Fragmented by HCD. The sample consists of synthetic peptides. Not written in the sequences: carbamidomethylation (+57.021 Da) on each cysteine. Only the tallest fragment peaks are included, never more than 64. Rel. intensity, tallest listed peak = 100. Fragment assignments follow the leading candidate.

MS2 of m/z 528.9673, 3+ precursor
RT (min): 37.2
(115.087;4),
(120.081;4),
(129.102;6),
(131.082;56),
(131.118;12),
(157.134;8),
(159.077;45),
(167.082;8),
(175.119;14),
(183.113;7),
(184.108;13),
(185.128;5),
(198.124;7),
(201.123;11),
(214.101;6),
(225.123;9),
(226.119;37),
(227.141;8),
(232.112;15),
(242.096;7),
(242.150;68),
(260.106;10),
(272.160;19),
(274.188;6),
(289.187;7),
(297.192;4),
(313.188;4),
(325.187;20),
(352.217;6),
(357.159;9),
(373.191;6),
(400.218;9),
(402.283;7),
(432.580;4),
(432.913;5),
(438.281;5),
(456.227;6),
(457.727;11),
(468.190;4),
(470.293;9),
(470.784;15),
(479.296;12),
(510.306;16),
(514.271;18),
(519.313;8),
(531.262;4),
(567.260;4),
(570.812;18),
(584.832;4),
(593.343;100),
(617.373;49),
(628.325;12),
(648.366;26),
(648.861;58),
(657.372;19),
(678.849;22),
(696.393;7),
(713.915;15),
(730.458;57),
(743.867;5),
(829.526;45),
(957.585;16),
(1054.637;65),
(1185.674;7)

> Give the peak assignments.
175.119 y1 +R, 274.188 y2 +V, 402.283 y3 +K, 617.373 y5 +SQ, 730.458 y6 +L, 829.526 y7 +V, 957.585 y8 +Q, 479.296 y8++, 1054.637 y9 +P, 1185.674 y10 +M, 593.343 y10++, 657.372 y11++ +Q, 713.915 y12++ +L, 159.077 b2 +SA, 272.160 b3 +L, 400.218 b4 +Q, 531.262 b5 +M, 470.293 y8-H2O++, 470.784 y8-NH3++, 519.313 y9-NH3++, 584.832 y10-NH3++, 648.366 y11-H2O++, 648.861 y11-NH3++, 131.082 a2, 157.134 int AL-CO, 183.113 int LS-H2O, 185.128 int AL, 198.124 int PQ-CO, 201.123 int LS, 226.119 int PQ, 232.112 int QM-CO, 242.150 int LQ, 260.106 int QM, 313.188 int ALQ, 325.187 int PQV, 357.159 int QMP, 373.191 int LQM, 456.227 int MPQV

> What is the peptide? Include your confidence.
SALQMPQVLSQKVR
Match confidence: 99%

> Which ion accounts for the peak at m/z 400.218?
At m/z 400.218: b4, corresponding to the first 4 residues (SALQ), charge 1+.